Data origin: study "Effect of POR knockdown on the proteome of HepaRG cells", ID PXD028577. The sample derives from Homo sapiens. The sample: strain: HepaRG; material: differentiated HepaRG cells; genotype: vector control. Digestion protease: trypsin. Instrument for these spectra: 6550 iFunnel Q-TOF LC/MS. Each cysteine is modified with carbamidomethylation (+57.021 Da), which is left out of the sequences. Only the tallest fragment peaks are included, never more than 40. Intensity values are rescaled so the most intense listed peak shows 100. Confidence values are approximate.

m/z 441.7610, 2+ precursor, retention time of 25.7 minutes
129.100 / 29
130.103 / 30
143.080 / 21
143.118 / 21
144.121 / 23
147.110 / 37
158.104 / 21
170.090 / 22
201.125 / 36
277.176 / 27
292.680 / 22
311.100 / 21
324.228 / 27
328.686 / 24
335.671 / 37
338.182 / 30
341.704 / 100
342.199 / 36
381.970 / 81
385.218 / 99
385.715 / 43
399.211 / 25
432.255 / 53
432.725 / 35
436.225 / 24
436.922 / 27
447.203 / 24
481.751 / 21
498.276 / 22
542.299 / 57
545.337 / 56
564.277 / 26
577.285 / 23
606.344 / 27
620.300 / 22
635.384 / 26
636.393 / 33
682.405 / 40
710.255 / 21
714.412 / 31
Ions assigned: 432.255 -> y3+; 545.337 -> y4+; 682.405 -> y5+; 341.704 -> y5++; 201.125 -> b2+; 338.182 -> b3+
Best hit: VTHIEKR
ID confidence: 70%
Alternatives: -
Neutral mass: 881.507 Da